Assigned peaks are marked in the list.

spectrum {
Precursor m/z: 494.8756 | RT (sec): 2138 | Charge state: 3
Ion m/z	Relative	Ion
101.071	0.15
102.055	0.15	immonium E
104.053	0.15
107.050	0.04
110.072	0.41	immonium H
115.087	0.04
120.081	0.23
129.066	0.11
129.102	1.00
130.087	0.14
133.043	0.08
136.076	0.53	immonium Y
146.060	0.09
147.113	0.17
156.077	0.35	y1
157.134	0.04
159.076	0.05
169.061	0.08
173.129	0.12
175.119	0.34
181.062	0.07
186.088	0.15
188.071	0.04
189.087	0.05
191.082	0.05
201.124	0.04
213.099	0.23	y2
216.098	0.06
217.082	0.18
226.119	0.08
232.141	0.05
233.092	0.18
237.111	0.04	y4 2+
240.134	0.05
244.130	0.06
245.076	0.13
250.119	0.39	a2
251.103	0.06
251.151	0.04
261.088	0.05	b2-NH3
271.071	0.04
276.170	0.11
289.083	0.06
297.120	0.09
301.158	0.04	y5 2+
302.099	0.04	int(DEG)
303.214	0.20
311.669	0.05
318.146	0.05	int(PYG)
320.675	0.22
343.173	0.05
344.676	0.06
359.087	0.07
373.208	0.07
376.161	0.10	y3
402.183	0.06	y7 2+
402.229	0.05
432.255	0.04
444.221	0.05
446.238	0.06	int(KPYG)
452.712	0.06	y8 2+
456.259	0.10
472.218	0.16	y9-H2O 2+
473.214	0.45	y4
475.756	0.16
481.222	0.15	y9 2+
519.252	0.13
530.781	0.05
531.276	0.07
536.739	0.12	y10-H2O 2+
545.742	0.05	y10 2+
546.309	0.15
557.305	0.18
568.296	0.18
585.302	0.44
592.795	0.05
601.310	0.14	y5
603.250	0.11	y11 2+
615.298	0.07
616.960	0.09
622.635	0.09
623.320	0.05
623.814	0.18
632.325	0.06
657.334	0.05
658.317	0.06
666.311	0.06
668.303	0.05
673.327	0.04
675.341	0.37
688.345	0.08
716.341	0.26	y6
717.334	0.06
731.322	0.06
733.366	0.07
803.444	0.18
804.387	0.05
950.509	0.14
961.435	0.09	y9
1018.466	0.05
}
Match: NYDEGTSDKPYGH
Posterior probability: 99%
Modified residues: none
Monoisotopic mass: 1481.6059 Da
Precursor error: -0.6 ppm
Explained intensity: 32%
Bonds covered: 11 of 12
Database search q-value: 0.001
Source protein: 60S ribosomal protein L27 (DPMN_064641, A0A9D4CDY1)
Termini: one end was not made by the enzyme

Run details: The sample was taken from Dreissena rostriformis bugensis. The sample: material: digestive gland. The enzyme used for digestion was trypsin. MS/MS acquired on Q Exactive HF-X.